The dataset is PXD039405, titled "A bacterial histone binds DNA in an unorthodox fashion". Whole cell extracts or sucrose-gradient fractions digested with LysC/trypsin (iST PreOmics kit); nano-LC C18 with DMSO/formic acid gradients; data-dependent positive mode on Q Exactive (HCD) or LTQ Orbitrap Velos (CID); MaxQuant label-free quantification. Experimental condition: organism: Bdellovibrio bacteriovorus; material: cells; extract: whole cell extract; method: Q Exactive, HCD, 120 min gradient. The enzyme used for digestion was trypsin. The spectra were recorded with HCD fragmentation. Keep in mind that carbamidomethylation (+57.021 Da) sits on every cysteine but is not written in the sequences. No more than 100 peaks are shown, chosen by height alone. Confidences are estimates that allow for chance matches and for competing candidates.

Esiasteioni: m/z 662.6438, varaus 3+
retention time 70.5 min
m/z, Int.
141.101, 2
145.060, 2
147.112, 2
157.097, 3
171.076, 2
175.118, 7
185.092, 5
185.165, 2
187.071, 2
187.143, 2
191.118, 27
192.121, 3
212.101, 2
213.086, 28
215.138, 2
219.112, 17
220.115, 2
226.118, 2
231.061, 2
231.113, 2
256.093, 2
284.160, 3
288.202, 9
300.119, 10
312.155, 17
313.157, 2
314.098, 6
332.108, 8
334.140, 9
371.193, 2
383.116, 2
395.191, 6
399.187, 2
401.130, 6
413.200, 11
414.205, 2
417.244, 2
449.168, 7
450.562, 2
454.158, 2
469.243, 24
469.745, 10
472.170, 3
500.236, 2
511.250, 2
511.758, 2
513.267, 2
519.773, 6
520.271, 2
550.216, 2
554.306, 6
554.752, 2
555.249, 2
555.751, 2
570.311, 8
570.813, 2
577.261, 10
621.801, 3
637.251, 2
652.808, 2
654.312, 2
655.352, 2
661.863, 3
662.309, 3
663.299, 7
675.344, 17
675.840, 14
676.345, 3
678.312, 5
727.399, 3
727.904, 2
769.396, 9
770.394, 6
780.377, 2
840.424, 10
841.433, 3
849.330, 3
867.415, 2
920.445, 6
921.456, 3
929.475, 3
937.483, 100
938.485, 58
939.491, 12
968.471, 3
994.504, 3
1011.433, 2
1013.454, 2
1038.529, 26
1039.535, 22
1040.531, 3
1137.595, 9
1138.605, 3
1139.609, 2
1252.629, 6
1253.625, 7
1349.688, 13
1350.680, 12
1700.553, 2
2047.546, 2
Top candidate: FADDTSPDVTPANTHELR (confidence 99%)
PTMs: none | Calculated monoisotopic mass: 1984.9126 Da | Matched intensity: 80% | Backbone bonds with an ion: 16 of 17 | Source protein: Uncharacterized protein (Bd2223, Q6ML03) | Location: 61-78 | Protein's organism: Bdellovibrio bacteriovorus | Precursor neutral mass: 1984.910 Da
Peak annotations: y8 at 937.483, y8 13C at 938.485, internal-PD at 213.086, a2 at 191.118, y9 at 1038.529, y8++ at 469.243, y9 13C at 1039.535, y12++ at 675.344, b2 at 219.112, internal-PDV at 312.155, y12++ 13C at 675.840, y12 at 1349.688, y8 13C2 at 939.491, internal-PDVT at 413.200, y8++ 13C at 469.745, y7 at 840.424, internal-SPD at 300.119, y6 at 769.396, y10 at 1137.595, y2 at 288.202, b3 at 334.140, internal-DDT at 332.108, y1 at 175.118, y11 13C at 1253.625, b4 at 449.168, y11 at 1252.629, internal-DDT-H2O at 314.098, y9++ at 519.773, y8-NH3 at 920.445, y4 at 554.306, y6 13C at 770.394, internal-SP at 185.092, y9 13C2 at 1040.531, y12++ 13C2 at 676.345, internal-SP-CO at 157.097, a2 13C at 192.121, y7 13C at 841.433, y10 13C at 1138.605, b8 at 849.330, y8-NH3 13C at 921.456, y9++ 13C at 520.271, y10 13C2 at 1139.609, internal-DD at 231.061, b6 at 637.251, y5 at 655.352, internal-AD at 187.071, y9-NH3++ at 511.250, internal-PDVT 13C at 414.205, b5 at 550.216, internal-SPDV at 399.187, internal-PDV 13C at 313.157, y3 at 417.244, b2 13C at 220.115